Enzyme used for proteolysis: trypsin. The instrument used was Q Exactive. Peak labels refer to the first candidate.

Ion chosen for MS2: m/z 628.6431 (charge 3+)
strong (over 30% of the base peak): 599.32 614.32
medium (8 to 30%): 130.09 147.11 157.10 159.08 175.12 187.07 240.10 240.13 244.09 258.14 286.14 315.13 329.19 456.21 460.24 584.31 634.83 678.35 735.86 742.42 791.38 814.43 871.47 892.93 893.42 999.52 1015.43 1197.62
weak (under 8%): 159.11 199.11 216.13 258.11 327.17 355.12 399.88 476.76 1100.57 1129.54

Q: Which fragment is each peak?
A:
* 157.10 = b2
* 159.08 = SA internal
* 175.12 = y1
* 187.07 = GE internal
* 199.11 = PT internal
* 240.10 = EQ-H2O internal
* 244.09 = QD internal
* 258.11 = EQ internal
* 258.14 = a3
* 286.14 = b3
* 315.13 = GEQ internal
* 327.17 = PTQ internal
* 329.19 = y3
* 456.21 = PTQE internal
* 584.31 = PTQEK internal
* 599.32 = y11 2+
* 614.32 = y6
* 634.83 = y12 2+
* 678.35 = y13 2+
* 735.86 = y14 2+
* 742.42 = y7
* 791.38 = y15-NH3 2+
* 871.47 = y8
* 892.93 = y17 2+
* 893.42 = y17 2+ iso1
* 999.52 = y9
* 1100.57 = y10
* 1197.62 = y11

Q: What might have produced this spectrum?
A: VGEQDSAPTQEKPTSPGR (99%)